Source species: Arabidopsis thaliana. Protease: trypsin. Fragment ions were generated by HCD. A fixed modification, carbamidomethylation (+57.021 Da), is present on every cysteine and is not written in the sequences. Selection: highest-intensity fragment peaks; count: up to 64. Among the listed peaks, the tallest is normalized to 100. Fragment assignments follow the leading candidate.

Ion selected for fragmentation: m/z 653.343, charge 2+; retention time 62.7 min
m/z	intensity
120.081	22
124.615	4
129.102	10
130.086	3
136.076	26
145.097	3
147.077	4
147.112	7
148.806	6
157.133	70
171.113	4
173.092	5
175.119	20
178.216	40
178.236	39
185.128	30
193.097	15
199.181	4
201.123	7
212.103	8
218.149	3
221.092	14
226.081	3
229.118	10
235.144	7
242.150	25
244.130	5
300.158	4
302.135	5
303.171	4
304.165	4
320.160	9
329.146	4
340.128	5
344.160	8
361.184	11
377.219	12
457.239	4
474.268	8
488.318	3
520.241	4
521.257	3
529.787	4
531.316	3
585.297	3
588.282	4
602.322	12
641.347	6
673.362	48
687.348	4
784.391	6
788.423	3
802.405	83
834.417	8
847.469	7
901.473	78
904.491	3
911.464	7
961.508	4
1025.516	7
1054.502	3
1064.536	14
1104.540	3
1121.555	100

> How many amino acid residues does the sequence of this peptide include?
12 residues.

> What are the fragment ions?
immonium Y	136.076
a2	157.133
int(IG)	171.113
y1	175.119
b2	185.128
int(GY-28)	193.097
int(VE-28)	201.123
int(GY)	221.092
int(VE)	229.118
b3	242.150
int(VEA)	300.158
y2	304.165
int(GYV)	320.160
int(EAQ)	329.146
y3-17	344.160
y3	361.184
y4-17	457.239
y4	474.268
y5-17	585.297
y5	602.322
y6	673.362
y7-18	784.391
y7	802.405
y8	901.473
y9	1064.536
y10-17	1104.540
y10	1121.555

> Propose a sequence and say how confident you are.
AIGYVEAQLGER [high]

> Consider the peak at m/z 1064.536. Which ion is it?
m/z 1064.536 represents y9, namely the last 9 residues (YVEAQLGER), charge 1+.

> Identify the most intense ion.
m/z 1121.555 is y10: the last 10 residues (GYVEAQLGER), charge 1+.